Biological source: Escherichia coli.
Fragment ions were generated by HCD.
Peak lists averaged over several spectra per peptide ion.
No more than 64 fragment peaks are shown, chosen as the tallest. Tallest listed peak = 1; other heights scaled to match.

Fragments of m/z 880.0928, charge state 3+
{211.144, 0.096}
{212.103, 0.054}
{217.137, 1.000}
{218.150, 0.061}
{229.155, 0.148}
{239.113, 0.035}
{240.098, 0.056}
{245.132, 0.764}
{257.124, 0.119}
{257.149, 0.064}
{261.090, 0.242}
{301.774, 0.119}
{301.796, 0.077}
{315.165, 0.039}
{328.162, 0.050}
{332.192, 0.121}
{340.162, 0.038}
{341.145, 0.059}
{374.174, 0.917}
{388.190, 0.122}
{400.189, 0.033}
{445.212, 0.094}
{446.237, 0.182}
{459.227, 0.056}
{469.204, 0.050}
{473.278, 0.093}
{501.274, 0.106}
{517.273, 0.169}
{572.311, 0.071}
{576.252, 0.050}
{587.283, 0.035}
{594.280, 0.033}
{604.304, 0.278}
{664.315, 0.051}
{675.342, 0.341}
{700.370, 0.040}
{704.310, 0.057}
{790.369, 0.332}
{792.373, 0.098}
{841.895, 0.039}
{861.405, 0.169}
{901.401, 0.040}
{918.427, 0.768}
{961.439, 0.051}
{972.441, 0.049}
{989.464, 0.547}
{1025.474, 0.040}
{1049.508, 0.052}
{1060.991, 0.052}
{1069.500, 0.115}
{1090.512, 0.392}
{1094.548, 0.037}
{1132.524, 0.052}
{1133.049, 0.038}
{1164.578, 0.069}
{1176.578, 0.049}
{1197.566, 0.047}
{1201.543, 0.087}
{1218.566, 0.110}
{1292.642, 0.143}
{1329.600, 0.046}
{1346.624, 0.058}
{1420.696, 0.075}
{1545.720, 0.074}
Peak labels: 217.14 a2 | 218.15 y2 | 229.16 internal EI(me)-CO | 245.13 b2 | 257.12 internal QQ | 257.15 internal EI(me) | 261.09 internal ME | 315.17 y3-NH3 | 328.16 internal AQQ | 332.19 y3 | 374.17 b3 | 388.19 internal MEI(me) | 446.24 y4 | 459.23 internal MEI(me)A | 473.28 a4 | 501.27 b4 | 517.27 y5 | 572.31 b5 | 587.28 y6-NH3 | 604.30 y6 | 675.34 y7 | 700.37 b6 | 790.37 y8 | 841.90 y17^2 | 861.41 y9 | 901.40 y10-NH3 | 918.43 y10 | 961.44 y19-NH3^2 | 972.44 y11-NH3 | 989.46 y11 | 1025.47 y20-NH3^2 | 1060.99 y21-NH3^2 | 1069.50 y21^2 | 1090.51 y12 | 1133.05 y22^2 | 1164.58 b10 | 1197.57 y23^2 | 1201.54 y13-NH3 | 1218.57 y13 | 1292.64 b11 | 1329.60 y14-NH3 | 1346.62 y14 | 1420.70 b12 | 1545.72 y16
Putative peptide: LMEI(me)AQQQHAQQQTAGADASANNAK
Estimated probability: 99%
Could also be: none
Elemental formula: C107H176N36O40S
Explained intensity: 88%
Backbone bonds with an ion: 21 of 24
Residues whose order the peaks leave open: L1-M2, A24-K25